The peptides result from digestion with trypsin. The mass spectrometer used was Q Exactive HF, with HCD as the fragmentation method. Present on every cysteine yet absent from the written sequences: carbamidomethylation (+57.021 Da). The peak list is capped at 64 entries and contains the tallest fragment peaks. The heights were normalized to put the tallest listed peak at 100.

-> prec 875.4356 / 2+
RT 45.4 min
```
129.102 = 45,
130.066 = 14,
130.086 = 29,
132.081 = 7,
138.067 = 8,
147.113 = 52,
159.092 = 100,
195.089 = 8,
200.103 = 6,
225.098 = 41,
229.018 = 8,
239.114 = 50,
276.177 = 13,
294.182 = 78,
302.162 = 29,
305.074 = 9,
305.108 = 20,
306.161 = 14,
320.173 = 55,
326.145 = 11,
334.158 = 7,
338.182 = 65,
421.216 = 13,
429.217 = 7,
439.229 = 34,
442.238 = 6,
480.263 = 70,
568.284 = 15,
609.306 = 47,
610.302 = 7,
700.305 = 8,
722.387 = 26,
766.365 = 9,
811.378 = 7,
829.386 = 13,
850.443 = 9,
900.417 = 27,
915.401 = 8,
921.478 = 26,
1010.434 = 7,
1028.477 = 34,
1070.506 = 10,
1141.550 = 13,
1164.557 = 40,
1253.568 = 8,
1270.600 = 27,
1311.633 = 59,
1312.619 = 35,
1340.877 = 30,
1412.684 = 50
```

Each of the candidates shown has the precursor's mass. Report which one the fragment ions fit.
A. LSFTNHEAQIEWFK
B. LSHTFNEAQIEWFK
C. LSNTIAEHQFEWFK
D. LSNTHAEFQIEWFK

Result: B, LSHTFNEAQIEWFK. Matched b and y ions per candidate: 12 for A, 17 for B, 6 for C and 10 for D.

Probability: 0.99
Matched peaks: 147.113 -> y1; 294.182 -> y2; 480.263 -> y3; 609.306 -> y4; 722.387 -> y5; 850.443 -> y6; 921.478 -> y7; 1164.557 -> y9; 1311.633 -> y10; 1412.684 -> y11; 338.182 -> b3; 439.229 -> b4; 829.386 -> b7; 900.417 -> b8; 1028.477 -> b9; 1141.550 -> b10; 1270.600 -> b11; 129.102 -> y1-H2O; 130.086 -> y1-NH3; 766.365 -> y12-H2O^2; 320.173 -> b3-H2O; 421.216 -> b4-H2O; 568.284 -> b5-H2O; 811.378 -> b7-H2O; 1253.568 -> b11-NH3; 200.103 -> internal AQ; 225.098 -> internal SH; 239.114 -> internal HT; 326.145 -> internal SHT; 159.092 -> imm(W)